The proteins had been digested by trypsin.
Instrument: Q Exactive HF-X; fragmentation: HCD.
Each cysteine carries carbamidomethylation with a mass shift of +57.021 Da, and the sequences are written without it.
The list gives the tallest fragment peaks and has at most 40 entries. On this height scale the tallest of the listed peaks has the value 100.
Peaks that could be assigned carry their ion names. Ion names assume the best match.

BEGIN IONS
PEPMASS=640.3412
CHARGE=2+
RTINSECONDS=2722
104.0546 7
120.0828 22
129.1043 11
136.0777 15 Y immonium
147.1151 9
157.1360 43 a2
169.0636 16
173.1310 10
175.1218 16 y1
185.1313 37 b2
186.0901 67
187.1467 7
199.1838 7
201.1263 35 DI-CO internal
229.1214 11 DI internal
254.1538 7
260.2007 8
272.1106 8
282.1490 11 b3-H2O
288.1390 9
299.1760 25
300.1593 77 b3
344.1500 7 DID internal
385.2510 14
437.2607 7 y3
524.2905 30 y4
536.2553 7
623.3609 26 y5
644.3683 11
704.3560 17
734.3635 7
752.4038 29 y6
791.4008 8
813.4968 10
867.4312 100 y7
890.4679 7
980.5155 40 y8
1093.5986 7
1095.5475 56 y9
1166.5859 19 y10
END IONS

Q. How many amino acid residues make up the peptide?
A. Peptide length = 11 residues.

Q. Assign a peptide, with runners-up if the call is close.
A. LADIDEVSYVR
ID confidence: 99%

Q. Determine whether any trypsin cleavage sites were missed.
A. No site was missed.

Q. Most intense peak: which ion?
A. The peak at m/z 867.4312 belongs to y7, i.e. the last 7 residues (DEVSYVR), charge 1+.

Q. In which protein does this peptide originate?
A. Transcriptional repressor NrdR (nrdR, A0A1D2JZX9, Brochothrix thermosphacta), residues 116 to 126.

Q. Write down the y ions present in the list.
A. y1, y3, y4, y5, y6, y7, y8, y9 and y10.